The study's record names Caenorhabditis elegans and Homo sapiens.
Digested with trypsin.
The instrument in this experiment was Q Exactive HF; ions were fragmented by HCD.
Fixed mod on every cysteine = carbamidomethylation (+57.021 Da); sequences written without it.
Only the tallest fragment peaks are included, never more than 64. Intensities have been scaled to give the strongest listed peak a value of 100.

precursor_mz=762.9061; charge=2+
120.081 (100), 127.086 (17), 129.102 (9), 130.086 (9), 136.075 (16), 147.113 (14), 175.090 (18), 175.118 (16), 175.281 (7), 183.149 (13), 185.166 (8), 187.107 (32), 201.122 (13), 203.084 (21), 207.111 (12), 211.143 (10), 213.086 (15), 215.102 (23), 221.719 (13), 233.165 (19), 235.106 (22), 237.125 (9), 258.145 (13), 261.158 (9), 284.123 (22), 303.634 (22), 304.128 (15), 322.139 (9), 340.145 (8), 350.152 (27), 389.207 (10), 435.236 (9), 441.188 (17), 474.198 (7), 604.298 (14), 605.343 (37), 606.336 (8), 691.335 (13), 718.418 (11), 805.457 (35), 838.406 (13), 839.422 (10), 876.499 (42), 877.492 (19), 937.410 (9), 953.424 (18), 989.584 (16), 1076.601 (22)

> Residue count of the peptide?
The peptide is 14 residues long.

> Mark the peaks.
175.118 is y1+ +R, 605.343 is y5+, 718.418 is y6+ +L, 805.457 is y7+ +S, 876.499 is y8+ +A, 989.584 is y9+ +L, 1076.601 is y10+ +S, 215.102 is b2+ +DV, 284.123 is b3-H2O+, 187.107 is a2+, 183.149 is internal LP-CO, 201.122 is internal SL, 207.111 is internal SF-CO, 211.143 is internal LP, 235.106 is internal SF, 304.128 is internal SFS-H2O, 322.139 is internal SFS, 120.081 is imm. F

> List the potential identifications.
DVSFSLASLPVSFR [99%]

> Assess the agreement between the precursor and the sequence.
Theoretical m/z = 762.9065, thus error = -0.5 ppm.

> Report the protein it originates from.
Magnesium transporter NIPA2 (NIPA2, Q8N8Q9, Homo sapiens), residues 301 to 314.

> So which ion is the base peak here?
The signal at m/z 120.081 is annotated imm. F: the immonium ion of phenylalanine.